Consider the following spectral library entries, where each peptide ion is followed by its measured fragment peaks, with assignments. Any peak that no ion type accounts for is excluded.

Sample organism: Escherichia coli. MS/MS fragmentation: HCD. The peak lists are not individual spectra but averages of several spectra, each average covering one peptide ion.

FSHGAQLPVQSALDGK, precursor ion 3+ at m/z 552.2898
120.082	61	imm. F
129.103	90	y_1-H2O
130.087	17	y_1-NH3
147.114	32	y_1
186.125	14	y_2-H2O
204.136	69	y_2
319.164	40	y_3
325.190	27	int(PVQ)
350.687	12	y_7-H2O(2+)
371.192	10	b_7(2+)
372.169	9	b_3
394.184	10	int(HGAQ)
411.204	9	b_8-NH3(2+)
419.715	21	b_8(2+)
432.249	25	y_4
457.754	27	y_9(2+)
500.228	19	b_5
503.287	25	y_5
590.318	69	y_6
628.288	85	b_6
700.367	22	y_7-H2O
701.353	62	y_7-NH3
702.367	20	y_14-NH3(2+)
713.377	21	a_7
718.378	59	y_7
723.364	13	b_7-H2O
724.354	12	b_7-H2O M+1
741.372	100	b_7
817.448	32	y_8
914.502	47	y_9
937.491	15	b_9
Estimated probability: 99%